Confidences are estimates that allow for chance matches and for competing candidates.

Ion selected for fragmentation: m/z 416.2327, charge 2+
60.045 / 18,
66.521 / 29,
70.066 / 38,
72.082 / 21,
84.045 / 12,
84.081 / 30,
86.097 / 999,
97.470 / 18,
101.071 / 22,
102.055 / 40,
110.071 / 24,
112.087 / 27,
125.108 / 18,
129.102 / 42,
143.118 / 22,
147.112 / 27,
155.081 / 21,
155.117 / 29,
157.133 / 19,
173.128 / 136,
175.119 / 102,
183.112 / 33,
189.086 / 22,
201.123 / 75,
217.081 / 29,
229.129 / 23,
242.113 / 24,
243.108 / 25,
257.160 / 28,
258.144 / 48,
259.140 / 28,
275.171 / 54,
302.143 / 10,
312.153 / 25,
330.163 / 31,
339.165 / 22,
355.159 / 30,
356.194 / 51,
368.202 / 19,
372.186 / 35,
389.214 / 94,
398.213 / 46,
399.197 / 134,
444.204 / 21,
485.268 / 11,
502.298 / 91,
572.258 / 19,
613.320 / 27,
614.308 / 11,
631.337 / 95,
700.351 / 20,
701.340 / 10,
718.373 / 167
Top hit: LSELNQK, probability 0.99
Modifications: none
Chemical formula: C35H62N10O13
Error: +1.3 ppm
Backbone bonds with an ion: 6 of 6
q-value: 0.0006
Protein's organism: Mus musculus
Explained peaks: 147.112 is y1 +K | 275.171 is y2 +Q | 389.214 is y3 +N | 502.298 is y4 +L | 631.337 is y5 +E | 718.373 is y6 +S | 201.123 is b2 +LS | 330.163 is b3 +E | 129.102 is y1-H2O | 257.160 is y2-H2O | 258.144 is y2-NH3 | 372.186 is y3-NH3 | 485.268 is y4-NH3 | 614.308 is y5-NH3 | 701.340 is y6-NH3 | 183.112 is b2-H2O | 312.153 is b3-H2O | 173.128 is a2 | 189.086 is int. SE-CO | 217.081 is int. SE | 243.108 is int. NQ | 356.194 is int. LNQ | 60.045 is immonium S | 84.045 is immonium E-H2O | 84.081 is immonium K-NH3 | 86.097 is immonium L/I | 101.071 is immonium Q | 102.055 is immonium E

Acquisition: The sample originates from Mus musculus. Experimental condition: genotype: wild type. The digestion used trypsin. Fragmentation by HCD; spectra measured on Q Exactive Plus.